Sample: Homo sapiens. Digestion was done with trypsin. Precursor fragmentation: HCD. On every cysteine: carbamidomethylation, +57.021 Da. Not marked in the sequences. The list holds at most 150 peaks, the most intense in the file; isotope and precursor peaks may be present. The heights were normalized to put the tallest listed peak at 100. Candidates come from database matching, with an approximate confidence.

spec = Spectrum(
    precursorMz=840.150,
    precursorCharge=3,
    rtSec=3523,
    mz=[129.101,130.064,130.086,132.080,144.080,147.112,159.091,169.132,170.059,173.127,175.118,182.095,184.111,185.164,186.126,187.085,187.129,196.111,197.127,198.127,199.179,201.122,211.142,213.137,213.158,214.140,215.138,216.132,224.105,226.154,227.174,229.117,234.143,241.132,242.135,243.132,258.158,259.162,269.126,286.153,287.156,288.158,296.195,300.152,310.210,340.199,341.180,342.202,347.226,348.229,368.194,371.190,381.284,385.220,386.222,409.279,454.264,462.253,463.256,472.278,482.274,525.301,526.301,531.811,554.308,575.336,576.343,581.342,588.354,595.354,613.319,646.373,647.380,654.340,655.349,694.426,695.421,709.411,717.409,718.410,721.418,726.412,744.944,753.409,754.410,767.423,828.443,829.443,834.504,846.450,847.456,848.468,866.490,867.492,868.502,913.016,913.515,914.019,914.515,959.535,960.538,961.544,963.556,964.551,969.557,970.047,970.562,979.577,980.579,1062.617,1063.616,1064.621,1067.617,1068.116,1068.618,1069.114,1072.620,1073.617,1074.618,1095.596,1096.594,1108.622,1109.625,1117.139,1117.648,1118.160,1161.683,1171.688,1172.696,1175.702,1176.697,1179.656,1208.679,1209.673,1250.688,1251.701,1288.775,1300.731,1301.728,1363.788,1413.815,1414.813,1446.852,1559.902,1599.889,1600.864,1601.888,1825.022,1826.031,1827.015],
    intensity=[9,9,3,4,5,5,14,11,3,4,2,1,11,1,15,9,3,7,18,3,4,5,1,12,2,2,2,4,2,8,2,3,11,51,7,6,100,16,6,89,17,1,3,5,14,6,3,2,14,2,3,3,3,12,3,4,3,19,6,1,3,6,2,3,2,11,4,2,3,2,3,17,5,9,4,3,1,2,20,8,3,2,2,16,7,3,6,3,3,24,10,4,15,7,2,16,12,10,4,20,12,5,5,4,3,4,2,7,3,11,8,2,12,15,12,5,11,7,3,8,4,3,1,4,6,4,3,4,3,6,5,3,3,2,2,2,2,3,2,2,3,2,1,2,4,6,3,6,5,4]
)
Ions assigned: 147.112: y1 +K, 234.143: y2 +S, 347.226: y3 +L, 462.253: y4 +D, 575.336: y5 +I, 646.373: y6 +A, 717.409: y7 +A, 846.450: y8 +E, 959.535: y9 +L, 1072.620: y10 +L, 1171.688: y11 +V, 1300.731: y12 +E, 1413.815: y13 +L, 1599.889: y15 +GE, 1825.022: y17 +PK, 913.016: y17(2+), 969.557: y18(2+) +L, 1067.617: y20(2+) +PV, 286.153: b2 +WV, 385.220: b3 +V, 482.274: b4 +P, 581.342: b5 +V, 694.426: b6 +L, 1559.902: b14, 129.101: y1-H2O, 130.086: y1-NH3, 216.132: y2-H2O, 828.443: y8-H2O, 963.556: b18-H2O(2+), 258.158: a2, 169.132: internal-VP-CO, 173.127: internal-LS-CO, 185.164: internal-VL-CO, 197.127: internal-VP, 199.179: internal-LL-CO, 201.122: internal-LS, 211.142: internal-LP, 213.158: internal-VL, 215.138: internal-EL-CO, 226.154: internal-PK, 227.174: internal-LL, 229.117: internal-EV, 243.132: internal-EL, 296.195: internal-VVP, 300.152: internal-GEL, 310.210: internal-PVL, 342.202: internal-LEV, 371.190: internal-AAID, 409.279: internal-VPVL, 525.301: internal-PKGEL, 654.340: internal-PKGELE, 159.091: imm. W, 259.162: a2+i, 287.156: b2+i, 288.158: b2+2i, 348.229: y3+i, 386.222: b3+i, 463.256: y4+i, 526.301: internal-PKGEL+i, 576.343: y5+i, 647.380: y6+i, 655.349: internal-PKGELE+i, 718.410: y7+i, 829.443: y8-H2O+i, 847.456: y8+i, 913.515: y17(2+)+i, 914.019: y17(2+)+2i, 914.515: y17(2+)+3i, 960.538: y9+i, 961.544: y9+2i, 1068.116: y20(2+)+i, 1068.618: y20(2+)+2i, 1069.114: y20(2+)+3i, 1073.617: y10+i, 1074.618: y10+2i, 1172.696: y11+i, 1301.728: y12+i, 1414.813: y13+i, 1826.031: y17+i
Best match: WVVPVLPKGELEVLLEAAIDLSK (99%)
Mods: none
Explained intensity: 67%
Bond coverage: 19 of 22
Protein match: Ubiquitin carboxyl-terminal hydrolase 9X (USP9X, Q93008)
Position in protein: 84-106
Species: Homo sapiens
Observed mass: 2517.428 Da
Residues the ladder does not order: W1-V2, P7-K8, G9-E10